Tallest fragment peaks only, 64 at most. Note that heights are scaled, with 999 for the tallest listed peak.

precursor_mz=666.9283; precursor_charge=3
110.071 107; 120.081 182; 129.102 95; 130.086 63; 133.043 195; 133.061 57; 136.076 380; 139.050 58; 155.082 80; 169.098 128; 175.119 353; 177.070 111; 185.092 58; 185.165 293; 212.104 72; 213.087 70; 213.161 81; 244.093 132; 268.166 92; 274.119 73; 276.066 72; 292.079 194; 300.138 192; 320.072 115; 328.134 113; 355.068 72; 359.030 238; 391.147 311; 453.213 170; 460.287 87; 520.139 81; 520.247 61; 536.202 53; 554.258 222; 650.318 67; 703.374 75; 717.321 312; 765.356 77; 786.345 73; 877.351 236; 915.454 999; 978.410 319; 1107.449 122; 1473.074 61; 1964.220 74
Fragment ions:
imm. C(cam): 133.043
imm. Y: 136.076
y1: 175.119
b2: 274.119
y3: 453.213
internal C[+57.0215]DED: 520.139
y4: 554.258
y5: 717.321
y6: 877.351
y7: 978.410
y8: 1107.449
Top hit: IC[+57.0215]DEDSATETC[+57.0215]YTYDR - almost certain, 99%
Modifications: carbamidomethylation on C2 and carbamidomethylation on C11
Matched intensity: 35%
Bond coverage: 8 of 15
Protein match: Immunoglobulin J chain (JCHAIN, P01591)
Location: 113-128
Precursor neutral mass: 1997.763 Da
Residues whose order the peaks leave open: I1-C2, D3-T8, Y14-D15

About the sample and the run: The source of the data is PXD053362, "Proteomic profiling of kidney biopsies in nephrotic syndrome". Sample: Homo sapiens. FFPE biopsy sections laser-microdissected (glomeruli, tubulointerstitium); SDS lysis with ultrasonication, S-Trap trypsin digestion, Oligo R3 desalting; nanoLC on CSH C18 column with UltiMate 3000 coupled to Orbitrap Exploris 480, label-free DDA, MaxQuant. Recorded for this sample: material: laser-microdissected kidney biopsy tissue (FFPE); clinical group: idiopathic nephrotic syndrome. Cleavage enzyme: trypsin. Peptides were fragmented with HCD and the spectra were recorded on Orbitrap Exploris 480.